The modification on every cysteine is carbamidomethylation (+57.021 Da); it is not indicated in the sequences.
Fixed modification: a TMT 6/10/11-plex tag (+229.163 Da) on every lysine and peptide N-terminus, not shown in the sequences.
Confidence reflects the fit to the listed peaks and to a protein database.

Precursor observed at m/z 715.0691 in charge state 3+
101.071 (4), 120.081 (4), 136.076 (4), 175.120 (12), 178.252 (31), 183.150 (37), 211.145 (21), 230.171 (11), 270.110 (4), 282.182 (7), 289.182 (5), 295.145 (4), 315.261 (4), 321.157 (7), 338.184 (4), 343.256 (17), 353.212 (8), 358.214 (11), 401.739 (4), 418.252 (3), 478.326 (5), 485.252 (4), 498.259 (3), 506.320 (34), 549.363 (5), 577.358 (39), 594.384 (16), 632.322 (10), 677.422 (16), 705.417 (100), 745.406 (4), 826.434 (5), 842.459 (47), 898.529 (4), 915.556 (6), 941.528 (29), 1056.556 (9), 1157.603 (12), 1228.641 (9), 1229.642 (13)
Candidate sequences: {"LYAQPLATDVPLFFYR": "99%"}
Modified residues: only the fixed ones | Calculated monoisotopic mass: 2142.1717 Da | Mass error: +6.4 ppm | Explained intensity: 87% | Bonds covered: 14 of 15 | Organism: Desulfitobacterium hafniense | Observed mass: 2142.185 Da | Stretches of unproven order: P5-L6
Fragment ions:
101.071  imm Q
120.081  imm F
136.076  imm Y
175.120  y1
183.150  int. PL-CO
211.145  int. PL
230.171  tag ion
282.182  int. PLA
295.145  int. FF
315.261  a1
321.157  y2-NH3
338.184  y2
343.256  b1
358.214  int. PLF
478.326  a2
485.252  y3
498.259  int. PLATD
506.320  b2
549.363  a3
577.358  b3
632.322  y4
677.422  a4
705.417  b4
745.406  y5
842.459  y6
898.529  b6-NH3
915.556  b6
941.528  y7
1056.556  y8
1157.603  y9
1228.641  y10
1229.642  y10 M+1

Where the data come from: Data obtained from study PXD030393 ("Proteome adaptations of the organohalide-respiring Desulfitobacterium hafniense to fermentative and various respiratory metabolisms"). The sample is from Desulfitobacterium hafniense DCB-2. Sample details: strain: DCB-2; material: cells; extract: OFF-Gel peptide fraction; fraction: 07. Digested with trypsin. Instrument = Orbitrap Fusion Lumos; fragmentation = HCD.